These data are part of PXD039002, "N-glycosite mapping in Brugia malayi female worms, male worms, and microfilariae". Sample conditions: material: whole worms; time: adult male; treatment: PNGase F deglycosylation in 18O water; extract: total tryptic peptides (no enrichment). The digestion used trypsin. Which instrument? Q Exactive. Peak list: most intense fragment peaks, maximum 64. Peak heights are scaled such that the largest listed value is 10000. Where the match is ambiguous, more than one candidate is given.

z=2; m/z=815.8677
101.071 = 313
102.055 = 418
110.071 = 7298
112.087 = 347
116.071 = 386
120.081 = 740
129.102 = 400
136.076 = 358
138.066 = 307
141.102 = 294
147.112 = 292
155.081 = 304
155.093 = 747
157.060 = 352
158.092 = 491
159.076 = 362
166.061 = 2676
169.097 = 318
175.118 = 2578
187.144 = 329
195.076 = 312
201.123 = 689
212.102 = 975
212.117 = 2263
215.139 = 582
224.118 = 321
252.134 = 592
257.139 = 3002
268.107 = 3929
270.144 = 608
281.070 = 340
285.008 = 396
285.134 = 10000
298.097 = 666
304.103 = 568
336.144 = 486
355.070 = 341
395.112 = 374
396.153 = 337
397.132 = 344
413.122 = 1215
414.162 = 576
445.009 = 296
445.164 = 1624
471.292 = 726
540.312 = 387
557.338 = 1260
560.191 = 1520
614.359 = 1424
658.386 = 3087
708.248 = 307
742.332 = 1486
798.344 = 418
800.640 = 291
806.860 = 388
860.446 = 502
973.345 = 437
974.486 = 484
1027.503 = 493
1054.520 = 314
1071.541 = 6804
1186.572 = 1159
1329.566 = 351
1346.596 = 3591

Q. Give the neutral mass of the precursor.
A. 1629.721 Da [(m/z − 1.00728) × 2].

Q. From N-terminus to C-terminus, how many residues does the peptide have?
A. Length: 14 residues.

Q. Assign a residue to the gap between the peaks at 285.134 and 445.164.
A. The difference is 160.030, which corresponds to cysteine (C) with carbamidomethylation, residue mass 160.031.

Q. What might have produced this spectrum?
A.
1. FHC[Carbamidomethyl]DPNSDTPATIR (confidence 0.99)

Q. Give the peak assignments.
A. {"b(2)": 285.134, "H immonium": 110.071, "y(10)": 1071.541, "y(12)": 1346.596, "y(6)": 658.386, "a(2)": 257.139, "y(1)": 175.118, "b(3)": 445.164, "b(4)": 560.191, "y(13)++": 742.332, "y(5)": 557.338, "HC[Carbamidomethyl]D internal": 413.122, "y(11)": 1186.572, "PN internal": 212.102, "F immonium": 120.081, "HC[Carbamidomethyl] internal": 298.097, "TPA internal": 270.144, "TPA-H2O internal": 252.134, "TI internal": 215.139, "DPNS internal": 414.162, "y(8)": 860.446, "y(1)-NH3": 158.092, "y(9)": 974.486, "b(8)": 973.345, "precursor-H2O++": 806.860, "y(5)-NH3": 540.312, "y(12)-NH3": 1329.566, "R-NH3 immonium": 112.087, "TI-CO internal": 187.144, "PA internal": 169.097, "y(10)-NH3": 1054.520, "PA-CO internal": 141.102}

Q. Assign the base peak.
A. Peak m/z 285.134 -> b(2): the first 2 residues (FH), charge 1+.

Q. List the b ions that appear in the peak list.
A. b2, b3, b4 and b8.